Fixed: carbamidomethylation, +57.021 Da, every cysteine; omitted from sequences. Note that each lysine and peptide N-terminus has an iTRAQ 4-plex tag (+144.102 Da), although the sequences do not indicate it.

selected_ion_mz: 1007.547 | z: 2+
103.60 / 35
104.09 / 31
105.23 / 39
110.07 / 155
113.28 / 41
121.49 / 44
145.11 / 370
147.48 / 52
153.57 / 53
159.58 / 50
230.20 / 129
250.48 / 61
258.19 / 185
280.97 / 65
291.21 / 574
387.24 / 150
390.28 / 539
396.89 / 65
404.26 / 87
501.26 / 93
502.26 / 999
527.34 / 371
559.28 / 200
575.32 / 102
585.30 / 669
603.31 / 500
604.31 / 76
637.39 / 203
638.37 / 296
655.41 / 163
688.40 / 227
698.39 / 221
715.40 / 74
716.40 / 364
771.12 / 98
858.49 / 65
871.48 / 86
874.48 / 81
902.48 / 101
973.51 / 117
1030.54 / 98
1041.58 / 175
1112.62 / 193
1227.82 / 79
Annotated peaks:
291.21  y1+
390.28  y2+
527.34  y3+
655.41  y4+
871.48  y6+
1041.58  y8+
1112.62  y9+
258.19  b1+
387.24  b2+
502.26  b3+
603.31  b4+
716.40  b5+
902.48  b6+
973.51  b7+
1030.54  b8+
637.39  y4-H2O+
638.37  y4-NH3+
585.30  b4-H2O+
698.39  b5-H2O+
230.20  a1+
575.32  a4+
688.40  a5+
874.48  a6+
110.07  H immonium
145.11  cleaved tag
Proposed peptides:
1. LEDTLWAGLTDQHVK - near certain, 99%
Share of listed intensity explained: 84% | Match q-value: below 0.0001 | Source protein: 3-ketoacyl-CoA thiolase, mitochondrial (Acaa2, Q8BWT1) | Precursor neutral mass: 2013.079 Da

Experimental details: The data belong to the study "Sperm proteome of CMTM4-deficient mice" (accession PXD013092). This one is from Mus musculus. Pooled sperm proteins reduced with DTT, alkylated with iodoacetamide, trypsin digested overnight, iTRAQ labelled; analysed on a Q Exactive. Conditions of this sample: material: sperm; itraq mix: Cmtm4 knockout and wild type. Peptides were generated by digestion with trypsin. The instrument was Q Exactive.